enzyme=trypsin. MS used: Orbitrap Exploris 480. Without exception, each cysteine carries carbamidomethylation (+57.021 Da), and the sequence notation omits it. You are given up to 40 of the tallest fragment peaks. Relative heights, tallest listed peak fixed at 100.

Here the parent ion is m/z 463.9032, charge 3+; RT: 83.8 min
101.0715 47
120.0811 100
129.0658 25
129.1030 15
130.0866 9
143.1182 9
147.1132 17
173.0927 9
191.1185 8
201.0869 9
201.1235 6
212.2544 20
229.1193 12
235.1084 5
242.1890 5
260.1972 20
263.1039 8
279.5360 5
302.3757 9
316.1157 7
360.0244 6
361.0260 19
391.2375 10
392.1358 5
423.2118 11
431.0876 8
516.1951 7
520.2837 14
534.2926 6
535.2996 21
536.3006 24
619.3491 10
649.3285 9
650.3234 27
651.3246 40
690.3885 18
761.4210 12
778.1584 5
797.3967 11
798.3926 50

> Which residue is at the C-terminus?
Lysine, written K.

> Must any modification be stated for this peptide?
No, none to report.

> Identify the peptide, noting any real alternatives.
- AEEEGIAAVEMLK	confident

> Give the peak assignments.
129.1030 (y1-H2O), 130.0866 (y1-NH3), 147.1132 (y1), 173.0927 (a2), 201.0869 (b2), 242.1890 (y2-H2O), 260.1972 (y2), 316.1157 (internal EEG), 391.2375 (y3), 516.1951 (b5), 520.2837 (y4), 619.3491 (y5), 651.3246 (y12-NH3++), 690.3885 (y6), 761.4210 (y7)

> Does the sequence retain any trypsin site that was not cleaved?
None.